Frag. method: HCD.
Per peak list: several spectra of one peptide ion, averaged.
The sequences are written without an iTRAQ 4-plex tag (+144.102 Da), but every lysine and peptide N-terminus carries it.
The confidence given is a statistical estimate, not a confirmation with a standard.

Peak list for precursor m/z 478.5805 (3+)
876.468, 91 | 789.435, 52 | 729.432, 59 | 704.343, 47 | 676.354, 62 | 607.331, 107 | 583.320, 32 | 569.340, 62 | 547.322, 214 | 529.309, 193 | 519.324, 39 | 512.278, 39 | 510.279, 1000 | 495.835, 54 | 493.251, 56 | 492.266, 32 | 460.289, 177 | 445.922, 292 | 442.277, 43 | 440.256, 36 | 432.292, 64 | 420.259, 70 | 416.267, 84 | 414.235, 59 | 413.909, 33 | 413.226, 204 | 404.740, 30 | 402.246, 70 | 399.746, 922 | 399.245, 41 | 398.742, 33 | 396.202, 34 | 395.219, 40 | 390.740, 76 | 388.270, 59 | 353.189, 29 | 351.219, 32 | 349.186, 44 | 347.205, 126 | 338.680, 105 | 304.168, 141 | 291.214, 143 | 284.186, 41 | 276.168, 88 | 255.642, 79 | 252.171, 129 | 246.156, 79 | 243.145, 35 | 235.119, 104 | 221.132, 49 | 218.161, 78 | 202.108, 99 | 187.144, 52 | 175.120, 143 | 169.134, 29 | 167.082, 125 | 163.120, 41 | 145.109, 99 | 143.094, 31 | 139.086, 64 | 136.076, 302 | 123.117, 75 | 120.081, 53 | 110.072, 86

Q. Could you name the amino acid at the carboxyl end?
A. Arginine (R)

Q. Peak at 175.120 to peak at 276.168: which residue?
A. Measured gap 101.048 versus residue mass 101.048: a match to threonine (T).

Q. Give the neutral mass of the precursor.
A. Computed: 1432.720 Da. Method: (m/z − 1.00728) × 3.

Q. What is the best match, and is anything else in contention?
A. TTLSLS[+79.9663]PPHTR (0.99)

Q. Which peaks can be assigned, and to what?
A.
y1 175.120
y2 276.168
y3 413.226
y4 510.279
y4^2 255.642
y5 607.331
y5^2 304.168
b1 246.156
b2 347.205
b3 460.289
b4 547.322
y3-H2O 395.219
y3-NH3 396.202
y4-H2O 492.266
y4-NH3 493.251
y6-H3PO4 676.354
y6-H3PO4^2 338.680
y7-H3PO4 789.435
y8-H3PO4 876.468
b3-H2O 442.277
b4-H2O 529.309
b6-H3PO4 729.432
a1 218.161
a3 432.292
a4 519.324
parent-H3PO4^3 445.922
internal PH 235.119
imm H 110.072
intact tag 145.109
y3+i 414.235

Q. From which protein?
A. DNA polymerase lambda (Poll, Q9QXE2), residues 162 to 172.